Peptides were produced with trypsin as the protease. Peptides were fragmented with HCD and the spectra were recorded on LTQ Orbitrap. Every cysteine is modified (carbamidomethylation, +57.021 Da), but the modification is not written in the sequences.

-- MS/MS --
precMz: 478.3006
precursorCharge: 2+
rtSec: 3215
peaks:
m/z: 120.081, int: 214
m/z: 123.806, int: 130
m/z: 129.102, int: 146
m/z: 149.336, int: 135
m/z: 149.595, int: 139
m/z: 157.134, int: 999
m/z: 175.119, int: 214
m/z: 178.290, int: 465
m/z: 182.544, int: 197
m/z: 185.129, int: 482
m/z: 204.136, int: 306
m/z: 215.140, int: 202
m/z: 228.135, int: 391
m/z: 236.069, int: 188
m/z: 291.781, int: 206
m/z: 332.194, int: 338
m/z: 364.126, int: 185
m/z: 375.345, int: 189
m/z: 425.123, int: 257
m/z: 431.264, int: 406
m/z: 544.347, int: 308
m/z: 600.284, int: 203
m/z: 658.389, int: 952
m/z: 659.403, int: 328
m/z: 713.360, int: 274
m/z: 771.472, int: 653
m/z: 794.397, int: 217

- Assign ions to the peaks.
  204.136: y2 | 332.194: y3 | 431.264: y4 | 544.347: y5 | 658.389: y6 | 771.472: y7 | 185.129: b2 | 129.102: y1-H2O | 157.134: a2 | 228.135: internal IN

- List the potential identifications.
  ALINLVQGK
Confidence: 0.99

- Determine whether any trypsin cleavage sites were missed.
  No missed sites.

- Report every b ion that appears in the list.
  b2.

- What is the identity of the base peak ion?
  The ion observed at m/z 157.134 is a2. It represents the first 2 residues (AL), charge 1+, minus CO.